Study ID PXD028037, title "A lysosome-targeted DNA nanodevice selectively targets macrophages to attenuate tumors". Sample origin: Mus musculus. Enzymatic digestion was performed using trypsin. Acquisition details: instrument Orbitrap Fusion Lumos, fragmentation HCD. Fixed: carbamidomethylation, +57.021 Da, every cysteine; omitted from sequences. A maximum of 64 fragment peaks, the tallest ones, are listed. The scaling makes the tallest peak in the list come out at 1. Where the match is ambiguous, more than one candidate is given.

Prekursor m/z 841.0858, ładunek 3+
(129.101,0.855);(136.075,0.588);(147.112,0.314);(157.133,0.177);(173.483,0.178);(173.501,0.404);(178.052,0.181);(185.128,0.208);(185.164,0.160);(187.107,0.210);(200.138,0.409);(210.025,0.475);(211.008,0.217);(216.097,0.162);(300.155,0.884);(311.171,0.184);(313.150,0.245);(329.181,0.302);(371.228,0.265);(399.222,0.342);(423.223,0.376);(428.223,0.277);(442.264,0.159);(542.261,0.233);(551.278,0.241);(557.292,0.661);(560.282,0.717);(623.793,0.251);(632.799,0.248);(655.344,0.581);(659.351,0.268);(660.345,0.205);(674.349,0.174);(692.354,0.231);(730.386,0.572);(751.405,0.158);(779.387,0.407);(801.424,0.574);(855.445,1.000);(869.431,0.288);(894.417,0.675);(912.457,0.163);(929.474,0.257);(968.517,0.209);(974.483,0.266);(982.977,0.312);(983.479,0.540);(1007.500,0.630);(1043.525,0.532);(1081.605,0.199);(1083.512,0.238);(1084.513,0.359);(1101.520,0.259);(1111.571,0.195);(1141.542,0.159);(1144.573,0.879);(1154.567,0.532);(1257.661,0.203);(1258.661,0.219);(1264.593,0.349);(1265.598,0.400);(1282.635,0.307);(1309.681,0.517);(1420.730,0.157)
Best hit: AKELDPTNMTYITNQAAVHFEK
Assignment confidence: 99%
Mods: none
Elemental formula: C111H173N29O36S
Explained intensity: 53%
Bonds covered: 16 of 21
Species: Mus musculus
Order taken from the database: A1-K2, P6-N8, M9-T10, F20-E21
Peak labels: y(1)-H2O 129.101 | imm(Y) 136.075 | y(1) 147.112 | b(2) 200.138 | internal-TN 216.097 | b(3)-H2O 311.171 | internal-PTN 313.150 | b(3) 329.181 | internal-KEL 371.228 | y(3) 423.223 | b(4) 442.264 | b(10)-H2O(2+) 542.261 | b(5) 557.292 | y(4) 560.282 | b(11)-H2O(2+) 623.793 | b(11)(2+) 632.799 | y(5) 659.351 | y(6) 730.386 | y(7) 801.424 | b(8) 869.431 | y(8)-NH3 912.457 | y(8) 929.474 | y(17)(2+) 982.977 | y(17)(2+) isotope 983.479 | y(9) 1043.525 | b(10)-H2O 1083.512 | b(10) 1101.520 | y(10) 1144.573 | y(11) 1257.661 | y(11) isotope 1258.661 | b(11) 1264.593 | b(11) isotope 1265.598 | y(12) 1420.730